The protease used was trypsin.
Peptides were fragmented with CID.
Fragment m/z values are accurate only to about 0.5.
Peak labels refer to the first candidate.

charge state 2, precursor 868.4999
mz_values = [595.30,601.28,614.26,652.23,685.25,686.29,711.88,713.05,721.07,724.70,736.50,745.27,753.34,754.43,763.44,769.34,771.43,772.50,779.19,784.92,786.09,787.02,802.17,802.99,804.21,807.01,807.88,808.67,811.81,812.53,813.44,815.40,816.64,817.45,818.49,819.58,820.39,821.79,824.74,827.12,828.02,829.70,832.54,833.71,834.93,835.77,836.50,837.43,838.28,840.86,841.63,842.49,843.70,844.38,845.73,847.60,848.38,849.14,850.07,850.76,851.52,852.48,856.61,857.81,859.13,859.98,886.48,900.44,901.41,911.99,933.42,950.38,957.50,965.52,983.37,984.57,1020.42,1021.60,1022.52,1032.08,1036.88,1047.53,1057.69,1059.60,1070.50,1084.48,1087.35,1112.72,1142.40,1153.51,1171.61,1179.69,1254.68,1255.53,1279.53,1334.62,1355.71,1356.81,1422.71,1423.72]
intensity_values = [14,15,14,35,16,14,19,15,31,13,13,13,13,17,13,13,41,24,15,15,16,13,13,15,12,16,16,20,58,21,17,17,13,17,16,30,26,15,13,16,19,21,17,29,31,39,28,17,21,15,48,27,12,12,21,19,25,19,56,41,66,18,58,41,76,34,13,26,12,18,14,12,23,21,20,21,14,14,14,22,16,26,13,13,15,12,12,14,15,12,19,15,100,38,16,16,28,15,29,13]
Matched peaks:
  601.28 y5+
  754.43 y7-NH3+ or y15-H2O++
  771.43 y7+
  772.50 y7+ isotope
  811.81 y16++
  859.13 p-H2O++
  886.48 y8+
  957.50 y9+
  965.52 b10+
  1022.52 b11+
  1254.68 y12+
  1255.53 y12+ isotope
  1355.71 y13+
  1356.81 y13+ isotope
Rank 1: IPGLTPTVADGLVDVLR
Confidence: near certain, 99%
Alternatives: none
Molecular formula: C78H134N20O24
Calculated monoisotopic mass: 1734.9880 Da
Precursor error: -1.6 ppm
Matched intensity: 22%
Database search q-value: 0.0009